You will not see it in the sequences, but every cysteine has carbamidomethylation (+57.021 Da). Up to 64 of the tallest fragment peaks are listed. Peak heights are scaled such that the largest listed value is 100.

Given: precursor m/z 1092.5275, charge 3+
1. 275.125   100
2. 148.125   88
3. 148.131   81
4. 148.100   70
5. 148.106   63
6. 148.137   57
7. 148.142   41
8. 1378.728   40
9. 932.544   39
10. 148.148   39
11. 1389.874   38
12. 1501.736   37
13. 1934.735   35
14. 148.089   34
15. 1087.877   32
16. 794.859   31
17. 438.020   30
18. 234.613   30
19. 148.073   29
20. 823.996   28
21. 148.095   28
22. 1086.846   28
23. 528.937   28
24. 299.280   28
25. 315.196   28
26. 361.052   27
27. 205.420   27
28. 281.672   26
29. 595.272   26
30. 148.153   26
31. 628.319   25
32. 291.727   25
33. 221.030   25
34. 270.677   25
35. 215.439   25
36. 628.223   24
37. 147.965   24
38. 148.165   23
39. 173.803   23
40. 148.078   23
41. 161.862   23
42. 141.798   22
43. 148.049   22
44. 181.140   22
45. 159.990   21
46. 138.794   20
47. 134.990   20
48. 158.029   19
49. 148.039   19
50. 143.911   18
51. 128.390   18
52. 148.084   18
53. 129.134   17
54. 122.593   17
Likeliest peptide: HHTQAKEVDEHEFFYSQETGGTIVSSALK
Certainty: 60%
Observed mass: 3274.561 Da
Marked peaks: b2 at 275.125, b13++ at 794.859, y10 at 932.544, precursor-NH3+++ at 1086.846

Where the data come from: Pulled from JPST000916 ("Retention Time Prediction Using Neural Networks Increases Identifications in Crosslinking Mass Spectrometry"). The sample originates from Escherichia coli. The study develops a neural network (xiRT) to predict chromatographic retention times of crosslinked peptides and uses them to rescore crosslink identifications. Data come from a DSS-crosslinked E. coli lysate separated by SEC, SCX, hSAX and reversed-phase chromatography, and from a crosslinked Fanconi anaemia monoubiquitin ligase complex separated by SCX and reversed phase. E. coli K-12 lysate SEC-fractionated, crosslinked with DSS, pooled, reduced/alkylated, LysC/trypsin digested, SCX and hSAX fractionated; nano-RP C18 50 cm LC, Q Exactive HF (or Fusion Lumos), top10 stepped-HCD, precursors z=3-6. Cleaved with trypsin.